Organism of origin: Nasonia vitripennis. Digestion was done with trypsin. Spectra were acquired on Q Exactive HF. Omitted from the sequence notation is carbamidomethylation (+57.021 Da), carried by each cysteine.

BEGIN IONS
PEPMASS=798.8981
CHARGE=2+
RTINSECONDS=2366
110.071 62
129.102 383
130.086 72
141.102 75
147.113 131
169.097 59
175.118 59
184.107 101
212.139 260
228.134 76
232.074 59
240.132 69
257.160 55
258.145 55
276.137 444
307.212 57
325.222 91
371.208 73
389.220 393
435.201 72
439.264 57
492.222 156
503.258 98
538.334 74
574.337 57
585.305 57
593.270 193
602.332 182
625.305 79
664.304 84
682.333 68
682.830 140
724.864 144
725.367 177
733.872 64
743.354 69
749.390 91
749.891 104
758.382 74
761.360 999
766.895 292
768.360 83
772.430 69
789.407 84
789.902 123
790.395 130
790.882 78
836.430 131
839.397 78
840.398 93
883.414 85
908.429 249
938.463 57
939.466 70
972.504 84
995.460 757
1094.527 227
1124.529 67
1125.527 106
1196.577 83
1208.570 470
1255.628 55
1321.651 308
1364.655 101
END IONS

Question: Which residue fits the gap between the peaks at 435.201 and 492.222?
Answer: The observed gap, 57.021, agrees with the residue mass of glycine (G), 57.021.

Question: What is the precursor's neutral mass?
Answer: 1595.782 Da, calculated as (m/z − 1.00728) × 2.

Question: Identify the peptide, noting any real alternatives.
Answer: M[+15.9949]KLNVSFPATGCQK, confident

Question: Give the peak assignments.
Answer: 129.102 = y1-H2O+, 130.086 = y1-NH3+, 141.102 = internal PA-CO, 147.113 = y1+, 169.097 = internal PA, 212.139 = b2-CH4SO+, 228.134 = internal LN, 257.160 = y2-H2O+, 258.145 = y2-NH3+, 276.137 = b2+, 325.222 = b3-CH4SO+, 371.208 = b3-H2O+, 389.220 = b3+, 435.201 = y3+, 439.264 = b4-CH4SO+, 492.222 = y4+, 503.258 = b4+, 538.334 = b5-CH4SO+, 574.337 = a5+, 585.305 = b5-NH3+, 593.270 = y5+, 602.332 = b5+, 664.304 = y6+, 743.354 = y7-H2O+, 761.360 = y7+, 766.895 = prec-CH4SO++, 772.430 = b7-CH4SO+, 836.430 = b7+, 908.429 = y8+, 995.460 = y9+, 1094.527 = y10+, 1208.570 = y11+, 1321.651 = y12+